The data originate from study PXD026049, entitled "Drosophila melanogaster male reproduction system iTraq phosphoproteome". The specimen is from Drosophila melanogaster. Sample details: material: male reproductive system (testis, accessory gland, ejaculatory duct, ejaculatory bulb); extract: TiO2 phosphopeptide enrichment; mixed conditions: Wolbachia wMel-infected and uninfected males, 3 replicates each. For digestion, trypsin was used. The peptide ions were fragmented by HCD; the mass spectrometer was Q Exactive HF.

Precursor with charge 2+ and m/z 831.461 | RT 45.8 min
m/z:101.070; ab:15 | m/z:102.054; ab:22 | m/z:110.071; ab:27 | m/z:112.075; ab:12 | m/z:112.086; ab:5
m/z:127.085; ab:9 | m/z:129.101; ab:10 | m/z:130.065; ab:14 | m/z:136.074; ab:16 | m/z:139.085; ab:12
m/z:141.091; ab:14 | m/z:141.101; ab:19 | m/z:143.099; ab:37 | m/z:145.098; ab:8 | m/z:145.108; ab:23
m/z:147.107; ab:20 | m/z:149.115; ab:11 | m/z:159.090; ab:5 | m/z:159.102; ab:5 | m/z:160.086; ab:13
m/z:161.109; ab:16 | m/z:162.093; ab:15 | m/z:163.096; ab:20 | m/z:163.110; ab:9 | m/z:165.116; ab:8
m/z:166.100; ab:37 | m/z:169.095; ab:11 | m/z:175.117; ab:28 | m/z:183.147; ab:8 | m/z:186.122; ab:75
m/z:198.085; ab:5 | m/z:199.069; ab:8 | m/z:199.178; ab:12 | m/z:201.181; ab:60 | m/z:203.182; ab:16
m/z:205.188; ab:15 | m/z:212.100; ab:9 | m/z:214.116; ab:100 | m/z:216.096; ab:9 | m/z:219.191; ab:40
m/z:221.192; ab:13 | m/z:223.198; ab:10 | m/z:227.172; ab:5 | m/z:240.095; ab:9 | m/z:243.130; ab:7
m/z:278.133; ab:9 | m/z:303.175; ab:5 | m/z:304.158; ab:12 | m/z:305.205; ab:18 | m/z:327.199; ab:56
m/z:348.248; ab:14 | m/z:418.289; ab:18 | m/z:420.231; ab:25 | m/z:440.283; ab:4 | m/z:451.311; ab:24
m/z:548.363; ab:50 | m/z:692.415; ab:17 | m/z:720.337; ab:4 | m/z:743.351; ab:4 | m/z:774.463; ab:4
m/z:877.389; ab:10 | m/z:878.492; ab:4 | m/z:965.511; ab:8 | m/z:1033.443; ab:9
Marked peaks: 451.311 = y1+, 548.363 = y2+, 692.415 = y4+, 878.492 = y5+, 214.116 = b2+, 327.199 = b3+, 440.283 = b4+, 186.122 = a2+, 101.070 = imm(Q), 102.054 = imm(E), 159.090 = imm(W)
Sequences that fit:
1. NVIIEQSWGSPK[iTRAQ8plex] - 99%
Mods: an iTRAQ 8-plex tag on K12; Formula: C68[13C]7H120N19[15N]O22; Calculated monoisotopic mass: 1660.9091 Da; Matched intensity: 33%; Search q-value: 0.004; Residues the ladder does not order: N1-V2, E5-S7, G9-S10